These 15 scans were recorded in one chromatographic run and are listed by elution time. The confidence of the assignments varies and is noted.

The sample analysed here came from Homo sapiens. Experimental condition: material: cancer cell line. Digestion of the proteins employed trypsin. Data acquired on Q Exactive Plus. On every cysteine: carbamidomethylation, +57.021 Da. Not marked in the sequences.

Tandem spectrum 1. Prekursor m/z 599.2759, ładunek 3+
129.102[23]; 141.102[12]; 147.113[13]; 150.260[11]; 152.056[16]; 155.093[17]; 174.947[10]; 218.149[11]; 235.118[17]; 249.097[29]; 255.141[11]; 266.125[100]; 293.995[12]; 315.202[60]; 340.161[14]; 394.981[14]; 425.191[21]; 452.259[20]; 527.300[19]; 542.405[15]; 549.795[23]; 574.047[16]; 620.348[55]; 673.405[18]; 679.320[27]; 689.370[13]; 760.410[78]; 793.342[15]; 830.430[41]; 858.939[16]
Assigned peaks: 129.10 -> y1-H2O, 147.11 -> y1, 218.15 -> y2, 235.12 -> internal HP, 249.10 -> b2-NH3, 266.13 -> b2, 315.20 -> y3, 340.16 -> b7^2, 425.19 -> b9-H2O^2, 452.26 -> y4, 620.35 -> y6, 679.32 -> b7, 689.37 -> y7-H3PO4, 760.41 -> y8-H3PO4
Suggested sequence: HQPASASSTAAS(+79.97)PAHPAK
Certainty: 0.99
Formula: C72H115N24O28P | Share of listed intensity explained: 64% | From protein: E1A-binding protein p400 (EP400, Q96L91) | Protein's organism: Homo sapiens | Stretches of unproven order: H1-Q2, P3-S7, S8-S12, P13-A14

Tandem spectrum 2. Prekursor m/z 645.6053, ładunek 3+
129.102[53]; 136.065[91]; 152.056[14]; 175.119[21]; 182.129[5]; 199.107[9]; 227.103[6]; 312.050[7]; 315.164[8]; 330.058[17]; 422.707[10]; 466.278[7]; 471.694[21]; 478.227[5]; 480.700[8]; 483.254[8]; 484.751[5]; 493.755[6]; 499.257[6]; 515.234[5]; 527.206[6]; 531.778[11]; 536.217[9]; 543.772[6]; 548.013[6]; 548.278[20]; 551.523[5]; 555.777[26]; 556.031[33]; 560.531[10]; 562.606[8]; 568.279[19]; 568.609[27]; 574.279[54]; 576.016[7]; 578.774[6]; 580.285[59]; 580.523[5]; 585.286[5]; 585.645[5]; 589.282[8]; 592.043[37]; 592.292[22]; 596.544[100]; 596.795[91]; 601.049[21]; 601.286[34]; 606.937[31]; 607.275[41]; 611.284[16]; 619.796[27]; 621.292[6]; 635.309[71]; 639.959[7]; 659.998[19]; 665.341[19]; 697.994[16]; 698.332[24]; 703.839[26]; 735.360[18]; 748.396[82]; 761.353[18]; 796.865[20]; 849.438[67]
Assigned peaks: 175.12 -> y1, 182.13 -> b2-H2O, 315.16 -> b3, 483.25 -> b5-H3PO4, 484.75 -> y9-H2O^2, 493.76 -> y9^2, 548.28 -> y5, 585.29 -> y11-H3PO4^2, 635.31 -> y6, 748.40 -> y7, 849.44 -> y8
Suggested sequence: KADS(+79.97)VSS(+79.97)NHTLSSNATR
Certainty: 0.55
Runners-up: KADSVS(+79.97)S(+79.97)NHTLSSNATR, probability 0.35; KADS(+79.97)VS(+79.97)SNHTLSSNATR, probability 0.10
From protein: Neurotensin receptor type 1 (NTSR1, P30989) | Protein's organism: Homo sapiens

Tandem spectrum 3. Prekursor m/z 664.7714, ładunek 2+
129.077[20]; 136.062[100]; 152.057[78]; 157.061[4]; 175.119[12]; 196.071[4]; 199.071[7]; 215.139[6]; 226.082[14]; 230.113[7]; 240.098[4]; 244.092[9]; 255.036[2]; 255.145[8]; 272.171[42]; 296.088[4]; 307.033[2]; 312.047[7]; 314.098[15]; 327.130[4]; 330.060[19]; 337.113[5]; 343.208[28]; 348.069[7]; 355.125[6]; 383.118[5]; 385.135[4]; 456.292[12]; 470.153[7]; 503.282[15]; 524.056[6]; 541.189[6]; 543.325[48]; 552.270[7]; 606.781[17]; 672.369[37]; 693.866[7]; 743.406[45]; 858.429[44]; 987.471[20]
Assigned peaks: 157.06 -> b2-H3PO4, 175.12 -> y1, 244.09 -> b3-H3PO4, 255.04 -> b2, 255.15 -> y2-NH3, 272.17 -> y2, 343.21 -> y3, 456.29 -> y4, 543.33 -> y5, 672.37 -> y6, 743.41 -> y7, 858.43 -> y8, 987.47 -> y9
Suggested sequence: SS(+79.97)SEDAESLAPR
Certainty: 0.60
Runners-up: S(+79.97)SSEDAESLAPR, probability 0.30; SSS(+79.97)EDAESLAPR, probability 0.05
From protein: La-related protein 7 (LARP7, Q4G0J3) | Protein's organism: Homo sapiens

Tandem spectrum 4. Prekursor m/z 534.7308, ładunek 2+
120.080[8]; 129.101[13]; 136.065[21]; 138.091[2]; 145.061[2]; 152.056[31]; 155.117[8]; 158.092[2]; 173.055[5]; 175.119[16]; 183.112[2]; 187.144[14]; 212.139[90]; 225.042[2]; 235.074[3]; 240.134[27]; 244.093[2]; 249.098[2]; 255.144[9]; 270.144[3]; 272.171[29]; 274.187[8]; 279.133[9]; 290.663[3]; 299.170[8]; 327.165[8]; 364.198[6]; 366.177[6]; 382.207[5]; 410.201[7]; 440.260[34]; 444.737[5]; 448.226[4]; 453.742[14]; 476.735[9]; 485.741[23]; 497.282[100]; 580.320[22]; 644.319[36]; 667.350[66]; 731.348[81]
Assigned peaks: 158.09 -> y1-NH3, 175.12 -> y1, 235.07 -> internal SM(+15.99), 240.13 -> b3-H3PO4, 255.14 -> y2-NH3, 272.17 -> y2, 327.17 -> b4-H3PO4, 366.18 -> y7^2, 440.26 -> y4, 485.74 -> precursor-H3PO4^2, 497.28 -> y5, 580.32 -> y6-CH4SO, 644.32 -> y6, 667.35 -> y7-CH4SO, 731.35 -> y7
Suggested sequence: GS(+79.97)LSM(+15.99)GPAPR
Certainty: 0.98
Formula: C40H70N13O17PS | Share of listed intensity explained: 62% | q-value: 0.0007 | From protein: RAS protein activator like-3 (RASAL3, Q86YV0) | Protein's organism: Homo sapiens | Stretches of unproven order: G1-L3, P7-A8

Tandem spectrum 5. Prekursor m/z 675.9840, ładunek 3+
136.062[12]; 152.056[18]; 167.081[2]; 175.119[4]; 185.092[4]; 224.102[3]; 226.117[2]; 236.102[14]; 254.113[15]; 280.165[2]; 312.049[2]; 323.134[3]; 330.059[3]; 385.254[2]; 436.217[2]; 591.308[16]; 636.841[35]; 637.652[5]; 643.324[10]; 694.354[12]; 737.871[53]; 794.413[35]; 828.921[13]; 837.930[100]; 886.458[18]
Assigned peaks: 167.08 -> internal PS-H2O, 175.12 -> y1, 185.09 -> internal PS, 254.11 -> b3-H3PO4, 385.25 -> y3, 591.31 -> y16^3, 636.84 -> y11^2, 643.32 -> precursor-H3PO4^3, 694.35 -> y12^2, 737.87 -> y13^2, 794.41 -> y14^2, 828.92 -> y15-H2O^2, 837.93 -> y15^2, 886.46 -> y16^2
Suggested sequence: SS(+79.97)PSLSDSYSHLSGRPIR
Certainty: 0.65
Runners-up: S(+79.97)SPSLSDSYSHLSGRPIR, probability 0.20
From protein: GRB10-interacting GYF protein 1 (GIGYF1, O75420) | Protein's organism: Homo sapiens

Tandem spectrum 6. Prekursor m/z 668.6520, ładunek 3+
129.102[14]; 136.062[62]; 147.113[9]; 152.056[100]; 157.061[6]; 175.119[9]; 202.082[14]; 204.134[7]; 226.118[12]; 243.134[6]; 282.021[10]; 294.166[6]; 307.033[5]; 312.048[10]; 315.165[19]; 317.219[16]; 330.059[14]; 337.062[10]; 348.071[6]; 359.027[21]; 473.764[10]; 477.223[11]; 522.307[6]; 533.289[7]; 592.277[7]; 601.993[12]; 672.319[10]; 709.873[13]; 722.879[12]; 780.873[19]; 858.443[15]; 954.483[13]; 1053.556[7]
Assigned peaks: 129.10 -> y1-H2O, 147.11 -> y1, 202.08 -> b2, 315.17 -> b3, 317.22 -> y3, 533.29 -> y5, 780.87 -> y14^2, 954.48 -> y9, 1053.56 -> y10
Suggested sequence: NSLEPQT(+79.97)TVVHNATDGIK
Certainty: 0.60
Runners-up: NSLEPQTT(+79.97)VVHNATDGIK, probability 0.30
From protein: Isoform 9 of Calcium/calmodulin-dependent protein kinase type II subunit gamma (CAMK2G, Q13555-9) | Protein's organism: Homo sapiens

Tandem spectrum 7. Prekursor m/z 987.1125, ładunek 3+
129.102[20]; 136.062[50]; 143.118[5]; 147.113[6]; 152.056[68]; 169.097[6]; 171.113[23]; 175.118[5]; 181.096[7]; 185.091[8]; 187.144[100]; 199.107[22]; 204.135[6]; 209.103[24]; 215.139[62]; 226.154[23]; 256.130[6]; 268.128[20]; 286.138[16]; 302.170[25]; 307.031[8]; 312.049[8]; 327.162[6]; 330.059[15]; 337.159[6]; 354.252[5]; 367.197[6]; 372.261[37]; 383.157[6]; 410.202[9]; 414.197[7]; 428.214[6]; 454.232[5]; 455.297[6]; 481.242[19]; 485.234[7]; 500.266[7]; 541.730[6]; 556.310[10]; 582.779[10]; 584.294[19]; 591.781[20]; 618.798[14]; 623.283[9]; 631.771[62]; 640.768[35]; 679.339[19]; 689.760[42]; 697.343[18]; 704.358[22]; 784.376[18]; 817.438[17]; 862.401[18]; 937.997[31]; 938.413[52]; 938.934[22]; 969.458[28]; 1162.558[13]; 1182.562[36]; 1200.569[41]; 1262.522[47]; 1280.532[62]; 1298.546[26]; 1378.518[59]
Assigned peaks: 129.10 -> y1-H2O, 147.11 -> y1, 187.14 -> a2, 215.14 -> b2, 256.13 -> internal PAS, 268.13 -> internal SPT-H2O, 286.14 -> internal SPT, 302.17 -> b3, 354.25 -> y3-H2O, 367.20 -> internal PTPA, 372.26 -> y3, 414.20 -> internal PTSQ, 428.21 -> internal PASAT, 454.23 -> internal PTPAS, 455.30 -> y4-H3PO4, 500.27 -> b5, 623.28 -> y5-NH3, 640.77 -> y11-H3PO4^2, 689.76 -> y11^2, 1280.53 -> y11-H3PO4, 1378.52 -> y11
Suggested sequence: TLSPTPASATAPTSQGIPTS(+79.97)DEEST(+79.97)PKK
Certainty: 0.45
Runners-up: TLSPTPASATAPTSQGIPTSDEES(+79.97)T(+79.97)PKK, probability 0.25; TLSPTPASATAPTSQGIPT(+79.97)SDEEST(+79.97)PKK, probability 0.10; TLSPTPASATAPTSQGIPTS(+79.97)DEES(+79.97)TPKK, probability 0.05
From protein: Inner centromere protein (INCENP, Q9NQS7) | Protein's organism: Homo sapiens

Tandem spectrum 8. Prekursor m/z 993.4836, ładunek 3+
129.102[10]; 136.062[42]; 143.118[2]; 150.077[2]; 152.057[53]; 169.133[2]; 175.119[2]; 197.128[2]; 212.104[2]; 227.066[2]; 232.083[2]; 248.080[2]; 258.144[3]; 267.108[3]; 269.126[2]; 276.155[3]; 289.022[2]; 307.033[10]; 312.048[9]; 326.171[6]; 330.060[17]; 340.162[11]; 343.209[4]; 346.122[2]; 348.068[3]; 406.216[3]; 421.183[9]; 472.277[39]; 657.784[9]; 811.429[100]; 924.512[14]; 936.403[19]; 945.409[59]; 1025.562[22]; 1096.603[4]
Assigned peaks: 129.10 -> y1-H2O, 258.14 -> y2-H2O, 276.16 -> y2, 326.17 -> internal PVE, 340.16 -> internal PNQ, 346.12 -> internal SEE, 406.22 -> y7^2, 472.28 -> y4, 811.43 -> y7, 924.51 -> y8, 1025.56 -> y9, 1096.60 -> y10
Suggested sequence: LKGQVS(+79.97)QETLSEEASSQATLPNQPVEK
Certainty: 0.15
Runners-up: LKGQVSQETLSEEAS(+79.97)SQATLPNQPVEK, probability 0.15; LKGQVSQETLSEEASS(+79.97)QATLPNQPVEK, probability 0.10; LKGQVSQETLS(+79.97)EEASSQATLPNQPVEK, probability 0.10

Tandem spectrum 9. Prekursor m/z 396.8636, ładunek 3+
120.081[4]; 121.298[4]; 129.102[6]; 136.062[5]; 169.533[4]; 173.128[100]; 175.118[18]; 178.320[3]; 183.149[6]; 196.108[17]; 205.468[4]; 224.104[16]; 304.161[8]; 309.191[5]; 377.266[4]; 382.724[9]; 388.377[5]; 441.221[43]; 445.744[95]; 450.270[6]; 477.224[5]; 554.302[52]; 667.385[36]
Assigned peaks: 173.13 -> a2, 175.12 -> y1, 304.16 -> y2, 382.72 -> y6^2, 441.22 -> y3, 445.74 -> y8-H3PO4^2, 554.30 -> y4, 667.39 -> y5
Suggested sequence: SLGS(+79.97)PLLHER
Certainty: 0.98
Formula: C48H82N15O18P | Share of listed intensity explained: 79% | From protein: TRAF family member-associated NF-kappa-B activator (TANK, Q92844) | Protein's organism: Homo sapiens | Stretches of unproven order: S1-S4

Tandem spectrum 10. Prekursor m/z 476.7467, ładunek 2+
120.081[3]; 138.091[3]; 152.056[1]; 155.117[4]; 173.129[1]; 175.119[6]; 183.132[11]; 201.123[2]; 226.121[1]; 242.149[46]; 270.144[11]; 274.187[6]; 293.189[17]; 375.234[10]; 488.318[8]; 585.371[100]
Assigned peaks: 173.13 -> internal TV-CO, 175.12 -> y1, 201.12 -> internal TV, 270.14 -> b3-H3PO4, 274.19 -> y2, 293.19 -> y5^2, 375.23 -> y3, 488.32 -> y4, 585.37 -> y5
Suggested sequence: SS(+79.97)IPITVR
Certainty: 0.55
Runners-up: S(+79.97)SIPITVR, probability 0.40
From protein: DNA replication licensing factor MCM5 (MCM5, P33992) | Protein's organism: Homo sapiens

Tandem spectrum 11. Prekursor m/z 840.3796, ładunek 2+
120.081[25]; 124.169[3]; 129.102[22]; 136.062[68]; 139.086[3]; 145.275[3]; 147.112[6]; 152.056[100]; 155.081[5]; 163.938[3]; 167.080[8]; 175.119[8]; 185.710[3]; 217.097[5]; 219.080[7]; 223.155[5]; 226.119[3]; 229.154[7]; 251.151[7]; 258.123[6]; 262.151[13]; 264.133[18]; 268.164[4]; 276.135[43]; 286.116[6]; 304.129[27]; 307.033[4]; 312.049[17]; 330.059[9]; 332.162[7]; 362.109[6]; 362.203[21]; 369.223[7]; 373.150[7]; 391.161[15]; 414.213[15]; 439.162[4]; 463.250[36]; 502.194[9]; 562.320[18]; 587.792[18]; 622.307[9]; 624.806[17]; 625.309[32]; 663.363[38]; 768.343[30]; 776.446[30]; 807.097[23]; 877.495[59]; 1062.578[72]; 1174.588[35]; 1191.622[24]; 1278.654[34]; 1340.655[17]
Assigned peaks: 120.08 -> imm(F), 129.10 -> y1-H2O, 147.11 -> y1, 304.13 -> b3-H3PO4, 362.20 -> y4, 391.16 -> b4-H3PO4, 463.25 -> y5, 562.32 -> y6, 587.79 -> y12-NH3^2, 663.36 -> y7, 776.45 -> y8, 877.50 -> y9, 1062.58 -> y11, 1174.59 -> y12-NH3, 1191.62 -> y12, 1278.65 -> y13
Suggested sequence: S(+79.97)SFSEGQTLTVTSGAK
Certainty: 0.55
Runners-up: SS(+79.97)FSEGQTLTVTSGAK, probability 0.45
From protein: Run domain Beclin-1-interacting and cysteine-rich domain-containing protein (RUBCN, Q92622) | Protein's organism: Homo sapiens

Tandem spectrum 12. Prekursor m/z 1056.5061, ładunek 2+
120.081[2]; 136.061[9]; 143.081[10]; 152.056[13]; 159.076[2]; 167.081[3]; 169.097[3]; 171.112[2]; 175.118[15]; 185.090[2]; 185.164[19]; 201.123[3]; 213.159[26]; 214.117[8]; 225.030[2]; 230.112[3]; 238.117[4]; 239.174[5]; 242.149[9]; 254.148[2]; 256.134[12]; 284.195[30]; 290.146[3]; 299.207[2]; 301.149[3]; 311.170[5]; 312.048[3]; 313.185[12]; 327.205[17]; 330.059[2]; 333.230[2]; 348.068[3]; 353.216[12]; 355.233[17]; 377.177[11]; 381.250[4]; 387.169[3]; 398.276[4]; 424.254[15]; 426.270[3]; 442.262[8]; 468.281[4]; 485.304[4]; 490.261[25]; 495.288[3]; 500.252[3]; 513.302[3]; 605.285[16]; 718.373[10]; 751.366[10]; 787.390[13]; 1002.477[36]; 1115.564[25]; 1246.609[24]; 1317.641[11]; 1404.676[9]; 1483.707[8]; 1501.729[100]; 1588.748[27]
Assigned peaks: 143.08 -> internal AA, 159.08 -> internal AS, 167.08 -> internal SP-H2O, 171.11 -> internal VA, 175.12 -> y1, 185.09 -> internal SP, 185.16 -> a2, 201.12 -> internal LS, 213.16 -> b2, 214.12 -> internal AAA, 230.11 -> internal AAS, 242.15 -> internal VAA, 284.20 -> b3, 290.15 -> y2, 301.15 -> internal AAAS, 313.19 -> internal VAAA, 355.23 -> b4, 377.18 -> y3, 387.17 -> internal PSAM, 398.28 -> a5, 426.27 -> b5, 485.30 -> a6, 490.26 -> y4, 495.29 -> b6-H2O, 500.25 -> internal PSAML, 513.30 -> b6, 605.29 -> y5, 718.37 -> y6, 751.37 -> y14-H3PO4^2, 787.39 -> y7-H3PO4, 1002.48 -> y9-H3PO4, 1115.56 -> y10-H3PO4, 1246.61 -> y11-H3PO4, 1317.64 -> y12-H3PO4, 1404.68 -> y13-H3PO4, 1501.73 -> y14-H3PO4, 1588.75 -> y15-H3PO4
Suggested sequence: LVAAASPSAMLSQS(+79.97)LDLSDR
Certainty: 0.90
Runners-up: LVAAASPSAMLS(+79.97)QSLDLSDR, probability 0.05
Formula: C85H147N24O34PS | Share of listed intensity explained: 79% | From protein: Unconventional myosin-IXb (MYO9B, Q13459) | Protein's organism: Homo sapiens | Stretches of unproven order: L1-V2, P7-S14

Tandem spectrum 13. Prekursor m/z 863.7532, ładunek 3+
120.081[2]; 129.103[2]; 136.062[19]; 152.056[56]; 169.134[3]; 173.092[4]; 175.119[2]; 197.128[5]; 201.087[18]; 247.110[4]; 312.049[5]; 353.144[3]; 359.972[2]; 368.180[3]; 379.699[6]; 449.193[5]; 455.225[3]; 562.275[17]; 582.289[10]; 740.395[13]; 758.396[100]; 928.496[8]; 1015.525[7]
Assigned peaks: 169.13 -> internal PV-CO, 173.09 -> a2, 175.12 -> y1, 197.13 -> internal PV, 201.09 -> b2, 379.70 -> y6^2, 449.19 -> y3, 455.23 -> internal PPPY, 562.28 -> y4, 758.40 -> y6, 928.50 -> y8, 1015.53 -> y9
Suggested sequence: AELPPPYTAIAS(+79.97)PDASGIPVINCR
Certainty: 0.75
Runners-up: AELPPPY(+79.97)TAIASPDASGIPVINCR, probability 0.05; AELPPPYT(+79.97)AIASPDASGIPVINCR, probability 0.05
From protein: Type 2 phosphatidylinositol 4,5-bisphosphate 4-phosphatase (PIP4P2, Q8N4L2) | Protein's organism: Homo sapiens

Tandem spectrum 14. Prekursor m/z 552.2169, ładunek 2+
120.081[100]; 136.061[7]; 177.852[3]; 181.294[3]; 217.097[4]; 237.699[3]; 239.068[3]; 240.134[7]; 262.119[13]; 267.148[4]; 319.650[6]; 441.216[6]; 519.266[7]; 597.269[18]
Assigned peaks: 120.08 -> imm(F), 262.12 -> b3, 441.22 -> y3, 597.27 -> y5-H3PO4
Suggested sequence: GGFFSS(+79.97)FM(+15.99)K
Certainty: 0.50
Runners-up: GGFFS(+79.97)SFM(+15.99)K, probability 0.40
From protein: Tyrosine-protein kinase ABL2 (ABL2, P42684) | Protein's organism: Homo sapiens

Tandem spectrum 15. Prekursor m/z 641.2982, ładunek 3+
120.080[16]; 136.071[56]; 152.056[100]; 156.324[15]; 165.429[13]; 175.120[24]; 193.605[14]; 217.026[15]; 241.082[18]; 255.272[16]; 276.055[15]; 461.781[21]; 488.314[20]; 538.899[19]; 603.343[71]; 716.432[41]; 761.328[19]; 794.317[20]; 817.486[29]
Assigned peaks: 175.12 -> y1, 488.31 -> y4, 603.34 -> y5, 716.43 -> y6, 817.49 -> y7
Suggested sequence: TS(+79.97)SIADEGTYTLDSILR
Certainty: 0.25
Runners-up: TSS(+79.97)IADEGTYTLDSILR, probability 0.20; TSSIADEGT(+79.97)YTLDSILR, probability 0.15; T(+79.97)SSIADEGTYTLDSILR, probability 0.15